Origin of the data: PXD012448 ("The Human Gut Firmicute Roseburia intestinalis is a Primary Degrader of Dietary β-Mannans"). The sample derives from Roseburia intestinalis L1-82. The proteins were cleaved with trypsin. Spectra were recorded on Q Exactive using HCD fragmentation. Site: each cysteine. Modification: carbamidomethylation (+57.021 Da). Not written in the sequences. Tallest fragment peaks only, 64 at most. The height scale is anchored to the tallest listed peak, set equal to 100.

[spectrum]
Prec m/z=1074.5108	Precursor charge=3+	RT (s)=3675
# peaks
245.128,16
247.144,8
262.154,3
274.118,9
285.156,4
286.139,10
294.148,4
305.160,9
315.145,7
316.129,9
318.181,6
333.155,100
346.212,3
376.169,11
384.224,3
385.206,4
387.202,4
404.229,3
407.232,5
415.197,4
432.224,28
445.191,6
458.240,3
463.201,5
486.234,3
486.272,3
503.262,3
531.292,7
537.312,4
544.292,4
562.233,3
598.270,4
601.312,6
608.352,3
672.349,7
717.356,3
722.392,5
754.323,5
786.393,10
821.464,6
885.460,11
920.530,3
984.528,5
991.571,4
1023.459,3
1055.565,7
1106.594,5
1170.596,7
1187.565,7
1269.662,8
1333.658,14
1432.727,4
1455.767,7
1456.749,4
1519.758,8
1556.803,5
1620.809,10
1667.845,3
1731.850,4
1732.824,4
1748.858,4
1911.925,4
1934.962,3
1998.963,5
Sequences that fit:
1) NAFVVADMPFMSYQTSVYDAVVNAGHLM(ox)K, very strong, 99%
Modifications: oxidation on M28
Formula: C144H217N35O43S3
Precursor mass error: +2.3 ppm
Intensity explained: 89%
Backbone bonds with an ion: 22 of 28
Organism: Roseburia intestinalis
Precursor neutral mass: 3220.511 Da
Residues whose order the peaks leave open: N1-F3, A6-D7, P9-M11, M28-K29
Annotated peaks:
ion	m/z
int. PF	245.128
int. FV	247.144
int. VNA	285.156
int. VAD	286.139
y2+	294.148
a3+	305.160
b3-H2O+	315.145
b3-NH3+	316.129
int. AFV	318.181
b3+	333.155
int. FVV	346.212
int. MPF	376.169
int. AVVN	384.224
int. VVAD	385.206
a4+	404.229
y3+	407.232
b4-NH3+	415.197
b4+	432.224
int. PFMS	463.201
b5+	531.292
y5-CH4SO+	537.312
y4+	544.292
y5+	601.312
y6-CH4SO+	608.352
y6+	672.349
b7+	717.356
y7-CH4SO+	722.392
int. PFMSYQ	754.323
y7+	786.393
y8-CH4SO+	821.464
y8+	885.460
y9-CH4SO+	920.530
y9+	984.528
y10-CH4SO+	991.571
y10+	1055.565
y11-CH4SO+	1106.594
y11+	1170.596
y21++	1187.565
y12-CH4SO+	1269.662
y12+	1333.658
y13+	1432.727
y14-CH4SO+	1455.767
y14+	1519.758
y15-CH4SO+	1556.803
y15+	1620.809
y16-NH3+	1731.850
y16+	1748.858
y17+	1911.925
y18-CH4SO+	1934.962
y18+	1998.963